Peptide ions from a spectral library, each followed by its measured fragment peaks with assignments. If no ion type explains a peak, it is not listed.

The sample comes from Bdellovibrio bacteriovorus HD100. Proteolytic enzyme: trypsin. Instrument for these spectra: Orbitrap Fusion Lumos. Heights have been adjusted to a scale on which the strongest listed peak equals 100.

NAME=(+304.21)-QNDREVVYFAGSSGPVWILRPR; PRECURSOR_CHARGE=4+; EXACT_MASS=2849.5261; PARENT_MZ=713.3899
272.172: 30% (y2) / 409.727: 16% (b4(2+)) /
420.763: 40% (y6(2+)) / 518.822: 27% (y8(2+)) /
519.323: 27% (a2) / 524.328: 27% (y4-17) /
541.355: 32% (y4) / 547.333: 36% (y9(2+)) /
573.314: 48% (b7(2+)) / 637.411: 44% (y5-17) /
654.438: 29% (y5) / 654.845: 100% (b8(2+)) /
662.340: 26% (b3) / 662.877: 38% (y12(2+)) /
698.391: 43% (y13(2+)) / 728.378: 75% (b9(2+)) /
730.401: 52% (y19(3+)) / 763.899: 42% (b10(2+)) /
823.492: 70% (y6-17) / 902.992: 21% (y16(2+)) /
903.492: 29% (y16(2+) iso1) / 907.951: 78% (b14(2+)) /
1006.006: 19% (b16(2+)) / 1017.048: 20% (y18(2+)) /
1017.558: 32% (y18(2+) iso1) / 1076.632: 17% (y9-17)
Estimated probability: 99%

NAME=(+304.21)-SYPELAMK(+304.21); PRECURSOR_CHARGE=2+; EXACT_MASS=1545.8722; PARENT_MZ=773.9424
305.214: 33% (tag ion) / 392.246: 69% (b1) /
451.319: 93% (y1) / 527.313: 31% (a2) /
537.298: 20% (b2-18) / 555.309: 76% (b2) /
582.359: 39% (y2) / 653.396: 45% (y3) /
766.479: 33% (y4) / 781.404: 31% (b4) /
894.489: 38% (b5) / 965.528: 39% (b6) /
992.575: 100% (y6) / 1096.569: 22% (b7) /
1155.641: 23% (y7)
Estimated probability: 99%